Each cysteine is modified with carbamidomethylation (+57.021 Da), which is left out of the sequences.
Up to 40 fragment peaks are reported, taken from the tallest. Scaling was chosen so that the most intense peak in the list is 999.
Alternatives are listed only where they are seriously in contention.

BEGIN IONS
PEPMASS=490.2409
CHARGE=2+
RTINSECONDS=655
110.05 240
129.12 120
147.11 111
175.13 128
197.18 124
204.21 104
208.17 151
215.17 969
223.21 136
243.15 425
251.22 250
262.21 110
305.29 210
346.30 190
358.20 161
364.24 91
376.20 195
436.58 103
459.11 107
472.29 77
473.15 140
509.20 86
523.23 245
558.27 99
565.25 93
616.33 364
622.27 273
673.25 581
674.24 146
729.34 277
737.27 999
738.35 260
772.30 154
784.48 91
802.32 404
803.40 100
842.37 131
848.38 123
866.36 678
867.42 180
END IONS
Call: IEDVM[+15.9949]ATGK 0.99
Protein: Isoform 3 of Kinesin-like protein KIF1B (KIF1B, O60333-3); Location: 803-811
Ions assigned: {"737.27": "y7", "215.17": "a2", "866.36": "y8", "243.15": "b2", "622.27": "y6", "738.35": "y7 iso1", "523.23": "y5", "305.29": "y3", "376.20": "y4", "867.42": "y8 iso1", "358.20": "b3 or y4-H2O", "848.38": "y8-H2O", "129.12": "y1-H2O", "147.11": "y1", "262.21": "y5++", "204.21": "y2"}

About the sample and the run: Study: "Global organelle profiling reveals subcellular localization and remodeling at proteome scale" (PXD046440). Species in the dataset: Homo sapiens and Human coronavirus OC43. Experimental condition: strain: HEK293; material: cells. Proteins were subjected to digestion with trypsin. Fragmentation was carried out by HCD, with Orbitrap Fusion Lumos as the instrument. The fragment scans are low resolution (about ±0.5 m/z).